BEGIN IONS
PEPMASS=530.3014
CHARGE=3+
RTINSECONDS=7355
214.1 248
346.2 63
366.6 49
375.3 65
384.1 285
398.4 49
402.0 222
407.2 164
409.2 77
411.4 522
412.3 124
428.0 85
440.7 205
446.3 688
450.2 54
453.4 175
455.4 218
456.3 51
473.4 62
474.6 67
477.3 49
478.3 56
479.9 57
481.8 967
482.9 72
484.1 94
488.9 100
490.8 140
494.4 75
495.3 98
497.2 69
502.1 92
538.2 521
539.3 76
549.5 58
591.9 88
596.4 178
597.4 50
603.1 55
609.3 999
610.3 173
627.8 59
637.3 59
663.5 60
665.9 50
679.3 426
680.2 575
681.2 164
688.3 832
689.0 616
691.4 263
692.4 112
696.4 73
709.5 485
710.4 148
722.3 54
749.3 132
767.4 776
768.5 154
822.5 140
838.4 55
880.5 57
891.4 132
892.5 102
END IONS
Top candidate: VNPIATILSAAMM(ox)LK
Confidence in the match: 90%
Also possible: VNPIATILSAAM(ox)MLK [5%]
Too few site-determining ions to place the modification firmly.
Modifications: oxidation on M13
Molecular formula: C70H125N17O20S2
Calculated mass: 1587.8728 Da
Precursor mass error: +6.0 ppm
Matched intensity: 69%
Bond coverage: 9 of 14
Order taken from the database: V1-N2, P3-A5, M13-K15
Assignments for the leading candidate: 407.2 y3, 538.2 y4, 609.3 y5, 680.2 y6, 767.4 y7, 384.1 y7^2, 880.5 y8, 440.7 y8^2, 497.2 y9^2, 688.3 y13^2, 214.1 b2, 495.3 b5, 596.4 b6, 709.5 b7, 822.5 b8, 455.4 b9^2, 490.8 b10^2, 591.9 b12^2, 477.3 b5-18, 478.3 b5-17, 691.4 b7-18, 346.2 b7-18^2, 446.3 b9-18^2, 481.8 b10-18^2, 539.3 y4+i, 597.4 b6+i, 610.3 y5+i, 681.2 y6+i, 692.4 b7-18+i, 710.4 b7+i, 768.5 y7+i

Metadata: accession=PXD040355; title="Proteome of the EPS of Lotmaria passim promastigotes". Conditions of this sample: organism: Lotmaria passim; material: extracellular polymeric substances with extracellular vesicles from promastigotes; time: late-log phase; extract: 100,000 x g ultracentrifugation pellet, in-gel trypsin digest. Proteins were subjected to digestion with trypsin. Data were collected with CID fragmentation on LTQ Orbitrap Velos. Fragment m/z values are accurate only to about 0.5.